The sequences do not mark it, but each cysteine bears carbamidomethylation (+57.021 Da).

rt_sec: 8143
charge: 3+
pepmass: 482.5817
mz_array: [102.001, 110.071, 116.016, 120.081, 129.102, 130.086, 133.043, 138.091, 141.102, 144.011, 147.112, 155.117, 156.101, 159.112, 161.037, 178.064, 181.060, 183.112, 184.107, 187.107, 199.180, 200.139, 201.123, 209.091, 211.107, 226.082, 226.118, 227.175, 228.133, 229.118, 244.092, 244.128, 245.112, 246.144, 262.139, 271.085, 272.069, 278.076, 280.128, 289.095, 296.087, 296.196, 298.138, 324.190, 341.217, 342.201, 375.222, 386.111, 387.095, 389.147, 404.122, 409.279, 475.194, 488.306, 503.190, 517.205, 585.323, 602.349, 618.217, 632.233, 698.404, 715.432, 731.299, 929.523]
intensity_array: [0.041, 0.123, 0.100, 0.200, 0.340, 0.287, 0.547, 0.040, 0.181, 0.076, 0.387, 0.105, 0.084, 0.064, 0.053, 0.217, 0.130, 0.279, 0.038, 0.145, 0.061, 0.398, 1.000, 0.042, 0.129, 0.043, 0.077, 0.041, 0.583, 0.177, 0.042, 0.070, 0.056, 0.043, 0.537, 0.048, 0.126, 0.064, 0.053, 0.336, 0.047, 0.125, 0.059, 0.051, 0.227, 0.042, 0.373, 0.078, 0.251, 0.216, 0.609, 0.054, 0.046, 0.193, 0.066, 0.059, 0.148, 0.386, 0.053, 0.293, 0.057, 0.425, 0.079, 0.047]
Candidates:
- DICQDVLNLLDK, very strong
Mods: only the fixed ones; Calculated mass: 1444.7232 Da; Explained intensity: 72%; Observed mass: 1444.723 Da; Residues the ladder does not order: D1-I2
Annotation:
129.102	y1-H2O
130.086	y1-NH3
133.043	imm. C(cam)
147.112	y1
199.180	int. LL-CO
200.139	int. LN-CO
201.123	a2
211.107	b2-H2O
227.175	int. LL
228.133	int. LN
229.118	b2
244.092	int. QD
244.128	y2-H2O
245.112	y2-NH3
262.139	y2
289.095	int. CQ
341.217	int. LNL
342.201	int. LLD
375.222	y3
389.147	b3
404.122	int. CQD
488.306	y4
503.190	int. CQDV
517.205	b4
585.323	y5-NH3
602.349	y5
632.233	b5
698.404	y6-NH3
715.432	y6
731.299	b6
929.523	y8

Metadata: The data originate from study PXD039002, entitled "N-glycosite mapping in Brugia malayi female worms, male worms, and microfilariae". Sample source (organism): Brugia malayi. Sample details: material: microfilariae; time: microfilariae; treatment: PNGase F deglycosylation in 18O water; extract: total tryptic peptides (no enrichment). Cleaved with trypsin. The instrument was Q Exactive, and the fragmentation method was HCD.